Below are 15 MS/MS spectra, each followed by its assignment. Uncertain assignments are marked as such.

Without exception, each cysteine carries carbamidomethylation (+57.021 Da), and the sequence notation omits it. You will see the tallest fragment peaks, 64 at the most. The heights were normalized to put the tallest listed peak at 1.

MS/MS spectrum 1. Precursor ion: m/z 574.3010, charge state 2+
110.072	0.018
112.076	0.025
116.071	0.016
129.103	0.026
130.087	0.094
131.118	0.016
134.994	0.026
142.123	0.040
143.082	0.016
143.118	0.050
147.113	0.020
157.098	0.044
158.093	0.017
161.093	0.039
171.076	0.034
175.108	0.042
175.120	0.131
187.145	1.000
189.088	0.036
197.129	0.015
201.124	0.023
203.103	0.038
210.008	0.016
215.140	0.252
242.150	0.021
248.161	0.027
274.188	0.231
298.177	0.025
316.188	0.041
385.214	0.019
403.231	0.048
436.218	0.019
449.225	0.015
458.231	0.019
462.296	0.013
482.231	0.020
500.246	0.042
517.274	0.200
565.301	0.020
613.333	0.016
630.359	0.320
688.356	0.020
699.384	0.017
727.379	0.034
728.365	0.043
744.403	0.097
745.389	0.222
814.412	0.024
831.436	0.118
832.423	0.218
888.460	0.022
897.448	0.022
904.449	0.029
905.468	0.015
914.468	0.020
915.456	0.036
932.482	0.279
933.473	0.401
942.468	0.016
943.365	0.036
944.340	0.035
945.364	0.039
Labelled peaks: 175.12 is y1 | 274.19 is y2 | 403.23 is y3 | 517.27 is y4 | 630.36 is y5 | 745.39 is y6 | 832.42 is y7 | 933.47 is y8 | 215.14 is b2 | 316.19 is b3 | 158.09 is y1-NH3 | 500.25 is y4-NH3 | 613.33 is y5-NH3 | 727.38 is y6-H2O | 728.37 is y6-NH3 | 814.41 is y7-H2O | 915.46 is y8-H2O | 458.23 is y8-H2O 2+ | 197.13 is b2-H2O | 298.18 is b3-H2O | 187.15 is a2 | 565.30 is prec-H2O 2+ | 161.09 is internal TS-CO | 171.08 is internal TS-H2O | 189.09 is internal TS
Call: TLTSN(+0.98)LNEVR
Confidence: 80%
Competing matches: TLTSNLNEVR selected as M+1 (prob. 20%)
The extra dalton could be deamidation or an isotope peak.
Protein's organism: Homo sapiens | Observed mass: 1146.587 Da

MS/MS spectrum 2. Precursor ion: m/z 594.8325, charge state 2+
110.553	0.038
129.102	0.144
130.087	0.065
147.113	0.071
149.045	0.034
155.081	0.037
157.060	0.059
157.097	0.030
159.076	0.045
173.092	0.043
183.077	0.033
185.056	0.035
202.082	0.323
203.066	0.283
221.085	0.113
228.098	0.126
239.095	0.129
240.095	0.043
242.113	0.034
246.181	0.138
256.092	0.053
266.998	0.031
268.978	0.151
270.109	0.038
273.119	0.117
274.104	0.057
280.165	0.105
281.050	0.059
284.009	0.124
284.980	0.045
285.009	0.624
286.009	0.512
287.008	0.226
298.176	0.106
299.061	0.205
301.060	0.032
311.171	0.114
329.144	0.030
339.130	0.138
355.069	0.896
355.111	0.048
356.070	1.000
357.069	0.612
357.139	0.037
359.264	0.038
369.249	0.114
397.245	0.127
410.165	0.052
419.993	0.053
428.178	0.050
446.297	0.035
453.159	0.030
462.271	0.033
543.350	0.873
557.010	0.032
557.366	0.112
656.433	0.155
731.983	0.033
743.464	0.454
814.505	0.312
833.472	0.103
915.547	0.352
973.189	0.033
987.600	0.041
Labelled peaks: 147.11 is y1 | 246.18 is y2 | 359.26 is y3 | 446.30 is y4 | 543.35 is y5 | 656.43 is y6 | 743.46 is y7 | 814.51 is y8 | 915.55 is y9 | 203.07 is b2 | 274.10 is b3 | 129.10 is y1-H2O | 130.09 is y1-NH3 | 185.06 is b2-H2O | 256.09 is b3-H2O | 357.14 is b4-H2O | 428.18 is b5-H2O | 280.17 is internal SIP-H2O | 298.18 is internal SIP | 397.25 is internal PSLV
Call: SN(+0.98)ATASIPSLVK
Confidence: 90%
PTMs: deamidation on N2 | Error: +9.0 ppm | Backbone bonds with an ion: 10 of 11 | Protein's organism: Homo sapiens | Observed mass: 1187.650 Da

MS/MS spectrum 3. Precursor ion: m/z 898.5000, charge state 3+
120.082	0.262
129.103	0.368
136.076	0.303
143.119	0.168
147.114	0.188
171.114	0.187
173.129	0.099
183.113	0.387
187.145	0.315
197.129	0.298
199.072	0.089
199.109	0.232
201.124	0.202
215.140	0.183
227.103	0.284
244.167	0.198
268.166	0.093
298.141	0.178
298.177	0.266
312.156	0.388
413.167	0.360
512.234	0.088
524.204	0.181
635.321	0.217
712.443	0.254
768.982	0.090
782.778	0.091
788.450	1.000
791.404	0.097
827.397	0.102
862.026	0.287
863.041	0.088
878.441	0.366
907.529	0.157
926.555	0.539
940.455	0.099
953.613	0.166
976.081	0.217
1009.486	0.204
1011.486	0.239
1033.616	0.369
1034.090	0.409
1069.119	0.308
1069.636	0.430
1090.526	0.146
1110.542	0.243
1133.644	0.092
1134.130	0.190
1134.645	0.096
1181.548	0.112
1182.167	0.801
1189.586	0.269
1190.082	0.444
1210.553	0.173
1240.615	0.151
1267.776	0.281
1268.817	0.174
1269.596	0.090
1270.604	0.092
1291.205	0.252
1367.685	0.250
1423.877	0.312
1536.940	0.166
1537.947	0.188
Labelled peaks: 147.11 is y1 | 244.17 is y2 | 953.61 is y8 | 1267.78 is y11 | 1423.88 is y13 | 712.44 is y13 2+ | 1536.94 is y14 | 768.98 is y14 2+ | 862.03 is y16 2+ | 926.56 is y17 2+ | 976.08 is y18 2+ | 1033.62 is y19 2+ | 1069.12 is y20 2+ | 1133.64 is y21 2+ | 1182.17 is y22 2+ | 788.45 is y22 3+ | 201.12 is b2 | 129.10 is y1-H2O | 183.11 is b2-H2O | 312.16 is b3-H2O | 173.13 is a2 | 298.14 is internal PEA | 413.17 is internal PEAD | 512.23 is internal PEADV | 1537.95 is y14 isotope
Call: ISEPEADVESVLGVSNLLQVLQKPK selected as M+1
Confidence: 90%
PTMs: none | Backbone bonds with an ion: 14 of 24 | Protein's organism: Homo sapiens | Observed mass: 2692.478 Da (M+1 peak)

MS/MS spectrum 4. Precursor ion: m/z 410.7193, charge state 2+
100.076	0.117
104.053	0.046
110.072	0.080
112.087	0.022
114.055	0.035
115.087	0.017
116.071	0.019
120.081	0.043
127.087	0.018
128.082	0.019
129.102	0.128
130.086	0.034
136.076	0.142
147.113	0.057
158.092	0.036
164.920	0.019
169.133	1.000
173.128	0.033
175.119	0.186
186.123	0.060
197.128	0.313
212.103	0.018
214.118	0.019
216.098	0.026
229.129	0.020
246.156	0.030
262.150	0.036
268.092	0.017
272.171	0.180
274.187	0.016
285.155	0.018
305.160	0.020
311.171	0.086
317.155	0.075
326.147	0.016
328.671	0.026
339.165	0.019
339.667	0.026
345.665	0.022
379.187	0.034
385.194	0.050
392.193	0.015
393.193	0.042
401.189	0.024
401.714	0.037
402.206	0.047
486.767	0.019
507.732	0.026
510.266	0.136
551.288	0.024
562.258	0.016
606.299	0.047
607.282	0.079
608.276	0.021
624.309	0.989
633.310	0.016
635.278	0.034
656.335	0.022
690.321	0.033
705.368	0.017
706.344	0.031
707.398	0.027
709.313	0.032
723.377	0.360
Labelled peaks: 175.12 is y1 | 246.16 is y2 | 510.27 is y4 | 624.31 is y5 | 723.38 is y6 | 197.13 is b2 | 311.17 is b3 | 158.09 is y1-NH3 | 229.13 is y2-NH3 | 392.19 is y3-NH3 | 606.30 is y5-H2O | 607.28 is y5-NH3 | 705.37 is y6-H2O | 706.34 is y6-NH3 | 169.13 is a2 | 401.71 is prec-H2O 2+ | 402.21 is prec-NH3 2+ | 186.12 is internal VN-CO | 214.12 is internal VN | 216.10 is internal NT | 112.09 is imm R-NH3 | 136.08 is imm Y
Call: PVNTYAR
Confidence: 98%
PTMs: none | Error: +0.2 ppm | Backbone bonds with an ion: 5 of 6 | Protein's organism: Homo sapiens | Observed mass: 819.424 Da

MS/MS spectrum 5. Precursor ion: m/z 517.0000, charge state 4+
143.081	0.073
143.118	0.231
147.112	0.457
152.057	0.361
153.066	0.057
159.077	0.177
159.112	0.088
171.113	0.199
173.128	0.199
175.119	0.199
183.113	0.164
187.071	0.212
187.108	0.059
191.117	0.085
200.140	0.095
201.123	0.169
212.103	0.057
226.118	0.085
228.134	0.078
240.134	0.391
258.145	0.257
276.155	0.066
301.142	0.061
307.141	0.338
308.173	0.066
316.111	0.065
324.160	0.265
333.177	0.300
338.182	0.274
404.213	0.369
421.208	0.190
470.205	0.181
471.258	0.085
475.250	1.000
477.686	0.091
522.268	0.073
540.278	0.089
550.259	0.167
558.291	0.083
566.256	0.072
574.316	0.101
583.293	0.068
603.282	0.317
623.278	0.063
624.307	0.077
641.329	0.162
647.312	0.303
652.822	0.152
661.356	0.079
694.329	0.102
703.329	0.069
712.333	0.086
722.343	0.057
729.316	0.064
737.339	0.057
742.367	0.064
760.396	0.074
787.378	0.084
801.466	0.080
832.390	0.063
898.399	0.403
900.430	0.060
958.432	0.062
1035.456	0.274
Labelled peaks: 147.11 is y1 | 307.14 is y2 | 470.21 is y3 | 583.29 is y4 | 712.33 is y5 | 898.40 is y7 | 1035.46 is y8 | 603.28 is y10 2+ | 652.82 is y11 2+ | 703.33 is y12 2+ | 471.26 is b4 | 558.29 is b5 | 760.40 is b7 | 566.26 is y4-NH3 | 694.33 is y5-H2O | 226.12 is b2-NH3 | 540.28 is b5-H2O | 641.33 is b6-H2O | 742.37 is b7-H2O | 308.17 is internal AVH
Call: KNLDSTTVAVHGEEIYCK selected as M+1
Confidence: 90%
PTMs: only the fixed ones | Backbone bonds with an ion: 12 of 17 | Protein's organism: Homo sapiens | Observed mass: 2063.971 Da (M+1 peak)

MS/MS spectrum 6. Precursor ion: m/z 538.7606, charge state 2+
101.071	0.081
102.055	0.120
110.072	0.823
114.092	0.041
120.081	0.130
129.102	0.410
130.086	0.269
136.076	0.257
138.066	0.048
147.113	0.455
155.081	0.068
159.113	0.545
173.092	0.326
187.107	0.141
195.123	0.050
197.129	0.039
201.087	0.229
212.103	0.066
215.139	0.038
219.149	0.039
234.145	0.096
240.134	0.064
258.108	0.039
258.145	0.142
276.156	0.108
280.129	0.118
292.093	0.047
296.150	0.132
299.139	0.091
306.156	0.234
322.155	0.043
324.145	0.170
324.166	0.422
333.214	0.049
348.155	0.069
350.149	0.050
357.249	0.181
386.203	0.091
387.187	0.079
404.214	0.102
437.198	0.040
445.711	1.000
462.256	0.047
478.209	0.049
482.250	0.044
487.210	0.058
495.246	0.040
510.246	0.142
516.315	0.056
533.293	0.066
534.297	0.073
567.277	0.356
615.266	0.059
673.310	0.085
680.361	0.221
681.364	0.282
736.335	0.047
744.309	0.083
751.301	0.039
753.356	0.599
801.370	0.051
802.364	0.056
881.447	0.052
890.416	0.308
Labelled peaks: 147.11 is y1 | 276.16 is y2 | 404.21 is y3 | 567.28 is y4 | 753.36 is y5 | 890.42 is y6 | 445.71 is y6 2+ | 495.25 is y7 2+ | 187.11 is b2 | 324.17 is b3 | 510.25 is b4 | 673.31 is b5 | 801.37 is b6 | 129.10 is y1-H2O | 130.09 is y1-NH3 | 258.15 is y2-H2O | 386.20 is y3-H2O | 387.19 is y3-NH3 | 736.34 is y5-NH3 | 437.20 is y6-NH3 2+ | 306.16 is b3-H2O | 159.11 is a2 | 482.25 is a4 | 258.11 is internal QQ(+0.98) | 296.15 is internal HW-CO | 322.16 is internal WY-CO | 324.15 is internal HW | 350.15 is internal WY | 478.21 is internal WYQ | 487.21 is internal HWY | 615.27 is internal HWYQ | 101.07 is imm Q | 110.07 is imm H | 136.08 is imm Y
Call: SVHWYQQ(+0.98)K
Confidence: 99%
PTMs: deamidation on Q7 | Error: -1.9 ppm | Backbone bonds with an ion: 7 of 7 | Protein's organism: Homo sapiens | Observed mass: 1075.507 Da

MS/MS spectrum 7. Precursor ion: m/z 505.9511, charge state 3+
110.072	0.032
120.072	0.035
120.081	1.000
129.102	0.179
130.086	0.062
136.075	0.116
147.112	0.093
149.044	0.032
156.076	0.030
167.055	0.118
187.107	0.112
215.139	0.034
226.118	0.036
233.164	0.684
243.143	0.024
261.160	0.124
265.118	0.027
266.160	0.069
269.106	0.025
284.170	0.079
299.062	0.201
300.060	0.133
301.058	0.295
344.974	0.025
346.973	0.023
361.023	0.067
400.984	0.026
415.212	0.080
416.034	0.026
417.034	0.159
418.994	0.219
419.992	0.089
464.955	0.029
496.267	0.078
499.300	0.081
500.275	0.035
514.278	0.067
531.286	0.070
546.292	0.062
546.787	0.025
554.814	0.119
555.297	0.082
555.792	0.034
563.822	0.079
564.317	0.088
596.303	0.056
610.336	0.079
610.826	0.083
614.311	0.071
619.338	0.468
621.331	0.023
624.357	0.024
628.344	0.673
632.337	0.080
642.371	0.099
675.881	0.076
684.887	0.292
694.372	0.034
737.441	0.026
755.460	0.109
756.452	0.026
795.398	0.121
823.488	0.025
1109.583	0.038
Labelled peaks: 147.11 is y1 | 284.17 is y2 | 415.21 is y3 | 514.28 is y4 | 642.37 is y5 | 755.46 is y6 | 499.30 is y8 2+ | 563.82 is y9 2+ | 628.34 is y10 2+ | 684.89 is y11 2+ | 261.16 is b2 | 129.10 is y1-H2O | 130.09 is y1-NH3 | 266.16 is y2-H2O | 496.27 is y4-H2O | 554.81 is y9-H2O 2+ | 619.34 is y10-H2O 2+ | 675.88 is y11-H2O 2+ | 233.16 is a2 | 500.28 is prec-NH3 3+ | 243.14 is internal NK | 269.11 is internal MH | 110.07 is imm H | 120.08 is imm F
Call: FLEENKIKVMHK
Confidence: 99%
PTMs: none | Error: +2.3 ppm | Backbone bonds with an ion: 10 of 11 | Protein's organism: Homo sapiens | Observed mass: 1514.831 Da

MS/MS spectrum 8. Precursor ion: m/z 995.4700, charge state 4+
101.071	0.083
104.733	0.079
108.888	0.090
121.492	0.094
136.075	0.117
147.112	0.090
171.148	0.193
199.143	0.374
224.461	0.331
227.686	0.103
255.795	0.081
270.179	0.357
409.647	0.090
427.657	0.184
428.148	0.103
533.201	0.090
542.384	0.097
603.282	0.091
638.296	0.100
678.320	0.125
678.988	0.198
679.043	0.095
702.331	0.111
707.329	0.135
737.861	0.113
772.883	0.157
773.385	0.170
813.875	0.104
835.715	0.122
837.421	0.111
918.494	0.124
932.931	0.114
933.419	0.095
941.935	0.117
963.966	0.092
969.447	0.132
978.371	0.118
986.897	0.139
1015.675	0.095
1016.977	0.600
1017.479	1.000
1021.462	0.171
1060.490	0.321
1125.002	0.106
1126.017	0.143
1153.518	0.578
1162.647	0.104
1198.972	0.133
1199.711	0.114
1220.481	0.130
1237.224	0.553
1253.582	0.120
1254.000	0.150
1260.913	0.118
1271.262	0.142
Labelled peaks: 147.11 is y1 | 932.93 is y17 2+ | 1016.98 is y19 2+ | 678.32 is y19 3+ | 1060.49 is y20 2+ | 707.33 is y20 3+ | 1125.00 is y21 2+ | 1153.52 is y22 2+ | 835.72 is y24 3+ | 199.14 is b2 | 270.18 is b3 | 918.49 is b9 | 772.88 is b15 2+ | 171.15 is a2 | 101.07 is imm Q | 773.39 is b15 2+ isotope | 1017.48 is y19 2+ isotope
Call: VVAPVESHVPESNQAQGESPAANEGTTVQHPEAPQEEK selected as M+1
Confidence: 85%
PTMs: none | Backbone bonds with an ion: 11 of 37 | Protein's organism: Homo sapiens | Observed mass: 3977.851 Da (M+1 peak)

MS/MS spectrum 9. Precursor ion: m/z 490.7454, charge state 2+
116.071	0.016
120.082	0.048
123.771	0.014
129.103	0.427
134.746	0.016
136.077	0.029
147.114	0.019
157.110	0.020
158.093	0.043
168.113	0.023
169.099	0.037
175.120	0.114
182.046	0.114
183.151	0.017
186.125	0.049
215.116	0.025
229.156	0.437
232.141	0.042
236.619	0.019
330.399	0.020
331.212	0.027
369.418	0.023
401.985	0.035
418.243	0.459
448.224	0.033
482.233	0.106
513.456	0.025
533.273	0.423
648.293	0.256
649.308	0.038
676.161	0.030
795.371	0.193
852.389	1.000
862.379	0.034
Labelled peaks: 175.12 is y1 | 232.14 is y2 | 331.21 is y3 | 418.24 is y4 | 533.27 is y5 | 648.29 is y6 | 795.37 is y7 | 852.39 is y8 | 186.13 is b2 | 448.22 is b4 | 157.11 is y1-H2O | 158.09 is y1-NH3 | 215.12 is y2-NH3 | 168.11 is b2-H2O | 169.10 is b2-NH3 | 482.23 is prec-NH3 2+ | 120.08 is imm F
Call: KGFDDSVGR
Confidence: 99%
PTMs: none | Error: +4.0 ppm | Backbone bonds with an ion: 8 of 8 | Protein's organism: Homo sapiens | Observed mass: 979.476 Da

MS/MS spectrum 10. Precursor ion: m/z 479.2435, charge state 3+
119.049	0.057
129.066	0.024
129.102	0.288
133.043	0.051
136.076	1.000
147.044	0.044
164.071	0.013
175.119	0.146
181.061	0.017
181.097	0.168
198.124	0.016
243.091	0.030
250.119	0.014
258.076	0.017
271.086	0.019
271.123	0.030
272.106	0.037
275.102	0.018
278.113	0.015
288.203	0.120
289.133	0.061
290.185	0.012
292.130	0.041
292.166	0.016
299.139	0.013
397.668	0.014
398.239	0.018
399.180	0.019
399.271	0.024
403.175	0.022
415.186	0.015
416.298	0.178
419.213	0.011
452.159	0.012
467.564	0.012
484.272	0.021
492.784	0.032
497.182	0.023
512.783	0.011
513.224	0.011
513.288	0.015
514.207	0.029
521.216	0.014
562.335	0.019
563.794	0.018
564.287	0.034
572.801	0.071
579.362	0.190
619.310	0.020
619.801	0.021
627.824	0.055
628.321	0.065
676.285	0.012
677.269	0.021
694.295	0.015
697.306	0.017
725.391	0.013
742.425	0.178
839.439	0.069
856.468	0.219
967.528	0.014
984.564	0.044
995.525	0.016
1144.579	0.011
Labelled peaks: 175.12 is y1 | 288.20 is y2 | 416.30 is y3 | 579.36 is y4 | 290.19 is y4 2+ | 742.43 is y5 | 856.47 is y6 | 984.56 is y7 | 492.78 is y7 2+ | 572.80 is y8 2+ | 292.13 is b2 | 452.16 is b3 | 694.30 is b5 | 399.27 is y3-NH3 | 562.34 is y4-NH3 | 839.44 is y6-NH3 | 967.53 is y7-NH3 | 484.27 is y7-NH3 2+ | 564.29 is y8-NH3 2+ | 628.32 is y9-NH3 2+ | 275.10 is b2-NH3 | 676.29 is b5-H2O | 677.27 is b5-NH3 | 250.12 is internal NY-CO | 278.11 is internal NY | 289.13 is internal CK | 292.17 is internal YK | 403.18 is internal CKN | 133.04 is imm C(cam) | 136.08 is imm Y
Call: YQCKNYYKLR
Confidence: 99%
PTMs: only the fixed ones | Error: +0.6 ppm | Backbone bonds with an ion: 8 of 9 | Protein's organism: Homo sapiens | Observed mass: 1434.709 Da

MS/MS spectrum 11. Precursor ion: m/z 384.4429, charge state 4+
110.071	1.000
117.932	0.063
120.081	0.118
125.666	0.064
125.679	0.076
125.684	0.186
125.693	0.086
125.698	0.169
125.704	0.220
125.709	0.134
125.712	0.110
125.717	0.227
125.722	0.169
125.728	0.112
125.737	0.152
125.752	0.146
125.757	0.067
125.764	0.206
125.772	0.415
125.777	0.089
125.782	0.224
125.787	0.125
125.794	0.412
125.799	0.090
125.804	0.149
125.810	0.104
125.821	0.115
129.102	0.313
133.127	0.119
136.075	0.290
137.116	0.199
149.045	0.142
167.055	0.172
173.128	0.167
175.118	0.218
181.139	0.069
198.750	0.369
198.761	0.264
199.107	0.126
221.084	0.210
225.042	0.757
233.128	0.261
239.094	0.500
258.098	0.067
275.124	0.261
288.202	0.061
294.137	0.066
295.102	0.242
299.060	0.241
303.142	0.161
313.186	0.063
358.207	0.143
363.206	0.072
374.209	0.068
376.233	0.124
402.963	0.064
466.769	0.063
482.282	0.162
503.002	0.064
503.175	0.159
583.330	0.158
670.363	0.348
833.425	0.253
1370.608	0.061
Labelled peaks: 175.12 is y1 | 288.20 is y2 | 482.28 is y4 | 583.33 is y5 | 670.36 is y6 | 833.43 is y7 | 275.12 is b2 | 303.14 is b5 2+ | 294.14 is b5-H2O 2+ | 110.07 is imm H | 136.08 is imm Y
Call: HHKSDPYSTGHLR
Confidence: 99%
PTMs: none | Error: -0.8 ppm | Backbone bonds with an ion: 8 of 12 | Protein's organism: Homo sapiens | Observed mass: 1533.742 Da

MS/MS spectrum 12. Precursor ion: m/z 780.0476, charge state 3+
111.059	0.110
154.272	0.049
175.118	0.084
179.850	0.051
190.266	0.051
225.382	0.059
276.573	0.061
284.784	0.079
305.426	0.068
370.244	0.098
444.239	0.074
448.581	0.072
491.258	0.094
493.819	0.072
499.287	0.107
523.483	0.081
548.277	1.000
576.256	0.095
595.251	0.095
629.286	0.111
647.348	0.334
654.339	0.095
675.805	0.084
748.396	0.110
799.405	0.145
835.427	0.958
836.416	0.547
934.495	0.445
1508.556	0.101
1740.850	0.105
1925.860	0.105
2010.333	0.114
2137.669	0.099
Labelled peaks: 175.12 is y1 | 491.26 is y4 | 548.28 is y5 | 647.35 is y6 | 748.40 is y7 | 835.43 is y8 | 934.50 is y9 | 370.24 is b4 | 499.29 is b5 | 629.29 is b13-H2O 2+
Call: KGALETDNSNSSAQVSTVGQTSR selected as M+1
Confidence: 90%
PTMs: none | Backbone bonds with an ion: 9 of 22 | Protein's organism: Homo sapiens | Observed mass: 2337.121 Da (M+1 peak)

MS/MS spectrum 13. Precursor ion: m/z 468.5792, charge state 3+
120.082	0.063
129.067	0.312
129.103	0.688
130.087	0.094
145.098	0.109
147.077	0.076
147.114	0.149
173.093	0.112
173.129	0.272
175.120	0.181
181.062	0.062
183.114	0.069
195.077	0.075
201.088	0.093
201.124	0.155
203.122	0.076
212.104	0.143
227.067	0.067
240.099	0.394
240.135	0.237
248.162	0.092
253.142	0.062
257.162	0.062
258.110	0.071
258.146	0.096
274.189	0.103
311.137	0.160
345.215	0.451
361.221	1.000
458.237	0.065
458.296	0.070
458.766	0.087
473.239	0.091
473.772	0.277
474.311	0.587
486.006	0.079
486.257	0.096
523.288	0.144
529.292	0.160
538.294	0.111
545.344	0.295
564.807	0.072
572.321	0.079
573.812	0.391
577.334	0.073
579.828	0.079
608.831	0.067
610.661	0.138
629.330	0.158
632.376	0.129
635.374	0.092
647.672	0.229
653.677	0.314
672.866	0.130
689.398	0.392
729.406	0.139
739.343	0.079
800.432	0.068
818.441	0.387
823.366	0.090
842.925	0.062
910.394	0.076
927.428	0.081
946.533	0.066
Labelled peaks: 175.12 is y1 | 274.19 is y2 | 361.22 is y3 | 474.31 is y4 | 545.34 is y5 | 632.38 is y6 | 689.40 is y7 | 818.44 is y8 | 946.53 is y9 | 473.77 is y9 2+ | 538.29 is y10 2+ | 573.81 is y11 2+ | 258.11 is b2 | 257.16 is y2-NH3 | 800.43 is y8-H2O | 529.29 is y10-H2O 2+ | 564.81 is y11-H2O 2+ | 629.33 is y12-NH3 2+ | 240.10 is b2-H2O | 311.14 is b3-H2O | 173.09 is internal AE-CO | 173.13 is internal LS-CO | 183.11 is internal LS-H2O | 201.09 is internal AE | 201.12 is internal LS | 240.14 is internal EK-H2O | 258.15 is internal EK
Call: EQAEKEGSALSVR
Confidence: 99%
PTMs: none | Error: +7.5 ppm | Backbone bonds with an ion: 11 of 12 | Protein's organism: Homo sapiens | Observed mass: 1402.716 Da

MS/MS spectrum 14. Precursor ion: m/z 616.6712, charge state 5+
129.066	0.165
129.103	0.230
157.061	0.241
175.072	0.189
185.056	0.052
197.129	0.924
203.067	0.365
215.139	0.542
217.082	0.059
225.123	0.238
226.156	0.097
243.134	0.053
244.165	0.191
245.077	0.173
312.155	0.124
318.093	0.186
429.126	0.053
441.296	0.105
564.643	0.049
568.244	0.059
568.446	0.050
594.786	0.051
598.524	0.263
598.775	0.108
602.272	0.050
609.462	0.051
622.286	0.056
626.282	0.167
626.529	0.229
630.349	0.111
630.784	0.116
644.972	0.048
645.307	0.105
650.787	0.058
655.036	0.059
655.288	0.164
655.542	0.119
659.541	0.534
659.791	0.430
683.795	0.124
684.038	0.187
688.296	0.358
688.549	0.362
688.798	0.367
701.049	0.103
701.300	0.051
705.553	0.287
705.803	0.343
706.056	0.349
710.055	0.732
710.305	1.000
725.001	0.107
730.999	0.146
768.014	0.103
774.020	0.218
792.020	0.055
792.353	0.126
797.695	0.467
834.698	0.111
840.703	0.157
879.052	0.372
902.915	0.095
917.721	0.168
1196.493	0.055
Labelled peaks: 244.17 is y2 | 630.35 is y5 | 902.92 is y15 2+ | 602.27 is y15 3+ | 644.97 is y16 3+ | 731.00 is y18 3+ | 774.02 is y19 3+ | 797.70 is y20 3+ | 840.70 is y21 3+ | 879.05 is y22 3+ | 568.24 is y24 5+ | 243.13 is b2 | 129.10 is y1-H2O | 226.16 is y2-H2O | 225.12 is b2-H2O | 312.16 is b3-H2O | 215.14 is a2 | 318.09 is internal SDD | 568.45 is y24 5+ isotope | 645.31 is y16 3+ isotope
Call: EISDDEAEEEKGEKEEEDKDDEEKPK
Confidence: 90%
PTMs: none | Error: +1.2 ppm | Backbone bonds with an ion: 10 of 25 | Observed mass: 3078.320 Da

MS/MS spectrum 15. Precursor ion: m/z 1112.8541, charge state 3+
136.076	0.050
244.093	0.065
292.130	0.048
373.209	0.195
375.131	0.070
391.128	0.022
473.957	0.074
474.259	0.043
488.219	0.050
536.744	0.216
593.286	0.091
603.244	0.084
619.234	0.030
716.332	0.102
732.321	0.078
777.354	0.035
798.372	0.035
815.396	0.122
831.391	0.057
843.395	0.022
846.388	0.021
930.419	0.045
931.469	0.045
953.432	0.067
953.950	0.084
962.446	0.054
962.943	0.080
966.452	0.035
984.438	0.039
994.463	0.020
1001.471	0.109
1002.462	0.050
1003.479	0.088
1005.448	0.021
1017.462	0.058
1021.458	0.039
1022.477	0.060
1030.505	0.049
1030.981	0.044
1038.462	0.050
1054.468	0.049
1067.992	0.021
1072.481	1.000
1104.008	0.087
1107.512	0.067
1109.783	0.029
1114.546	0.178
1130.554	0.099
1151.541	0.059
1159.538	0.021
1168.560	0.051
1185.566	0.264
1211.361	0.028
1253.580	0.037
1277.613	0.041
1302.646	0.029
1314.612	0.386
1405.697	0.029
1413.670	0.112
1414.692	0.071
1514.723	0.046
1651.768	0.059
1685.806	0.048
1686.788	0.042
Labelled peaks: 373.21 is y3 | 474.26 is y4 | 846.39 is y7 | 1072.48 is y9 | 536.74 is y9 2+ | 1185.57 is y10 | 593.29 is y10 2+ | 1314.61 is y11 | 1413.67 is y12 | 1514.72 is y13 | 1685.81 is y15 | 843.40 is y15 2+ | 966.45 is y17 2+ | 1168.56 is y20 2+ | 244.09 is b2 | 375.13 is b3 | 488.22 is b4 | 603.24 is b5 | 716.33 is b6 | 815.40 is b7 | 930.42 is b8 | 1001.47 is b9 | 1114.55 is b10 | 1277.61 is b11 | 1651.77 is b14 | 1054.47 is y9-H2O | 1159.54 is y20-H2O 2+ | 798.37 is b7-NH3 | 984.44 is b9-NH3 | 292.13 is internal YQ | 136.08 is imm Y
Call: NEMLDIVDAIYQM(+15.99)VGNTVELPEEENTPEK
Confidence: 99%
PTMs: oxidation on M13 | Error: -0.6 ppm | Backbone bonds with an ion: 20 of 28 | Protein's organism: Homo sapiens | Observed mass: 3335.540 Da

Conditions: Species sampled: Homo sapiens. For digestion, trypsin was used. The data were collected using HCD fragmentation.